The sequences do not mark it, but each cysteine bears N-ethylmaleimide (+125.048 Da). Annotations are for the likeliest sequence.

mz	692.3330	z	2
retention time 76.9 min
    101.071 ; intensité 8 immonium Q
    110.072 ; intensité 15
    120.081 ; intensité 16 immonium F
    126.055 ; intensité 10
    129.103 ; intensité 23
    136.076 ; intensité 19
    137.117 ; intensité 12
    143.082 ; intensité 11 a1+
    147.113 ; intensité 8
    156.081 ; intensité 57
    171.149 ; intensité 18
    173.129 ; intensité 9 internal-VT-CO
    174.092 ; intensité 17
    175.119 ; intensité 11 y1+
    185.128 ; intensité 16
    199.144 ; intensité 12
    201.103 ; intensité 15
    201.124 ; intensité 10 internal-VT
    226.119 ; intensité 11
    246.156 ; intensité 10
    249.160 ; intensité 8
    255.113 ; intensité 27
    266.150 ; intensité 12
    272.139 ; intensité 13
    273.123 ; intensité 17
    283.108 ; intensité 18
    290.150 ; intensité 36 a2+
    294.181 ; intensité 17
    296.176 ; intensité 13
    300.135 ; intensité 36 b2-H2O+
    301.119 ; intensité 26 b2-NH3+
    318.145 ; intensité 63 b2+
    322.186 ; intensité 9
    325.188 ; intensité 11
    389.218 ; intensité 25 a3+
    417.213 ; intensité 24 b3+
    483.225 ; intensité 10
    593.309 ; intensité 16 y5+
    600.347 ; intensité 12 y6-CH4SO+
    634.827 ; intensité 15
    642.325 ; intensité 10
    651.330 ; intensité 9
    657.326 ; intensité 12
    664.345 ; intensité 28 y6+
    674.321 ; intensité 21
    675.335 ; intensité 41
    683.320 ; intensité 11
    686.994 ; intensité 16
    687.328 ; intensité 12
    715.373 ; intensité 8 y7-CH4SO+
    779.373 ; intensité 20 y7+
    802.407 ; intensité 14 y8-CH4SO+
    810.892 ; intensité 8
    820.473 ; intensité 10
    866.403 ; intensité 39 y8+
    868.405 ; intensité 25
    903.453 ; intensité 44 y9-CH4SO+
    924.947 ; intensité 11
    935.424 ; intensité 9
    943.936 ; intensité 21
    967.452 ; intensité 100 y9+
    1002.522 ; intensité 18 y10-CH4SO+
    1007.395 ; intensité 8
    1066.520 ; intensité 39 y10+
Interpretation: [Acetyl]-QFVTSDAGTIM[Oxidation]R
Match confidence: 65%
Alternatives: something unlisted (35%)
Observed mass: 1382.651 Da

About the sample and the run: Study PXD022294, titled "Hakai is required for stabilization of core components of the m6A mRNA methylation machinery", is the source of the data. Source species: Drosophila melanogaster. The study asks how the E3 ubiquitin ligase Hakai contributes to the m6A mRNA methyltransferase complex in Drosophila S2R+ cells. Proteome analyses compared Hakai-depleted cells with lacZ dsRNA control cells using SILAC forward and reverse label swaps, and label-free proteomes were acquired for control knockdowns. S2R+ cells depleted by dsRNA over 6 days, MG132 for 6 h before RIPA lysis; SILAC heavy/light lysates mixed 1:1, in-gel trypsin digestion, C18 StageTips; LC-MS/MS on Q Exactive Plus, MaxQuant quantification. Recorded for this sample: strain: S2R+; material: cells; silac mix: Hakai knockdown (heavy) vs lacZ control knockdown (light), forward. The digesting enzyme was trypsin. Spectra were acquired by HCD fragmentation; the instrument was Q Exactive Plus.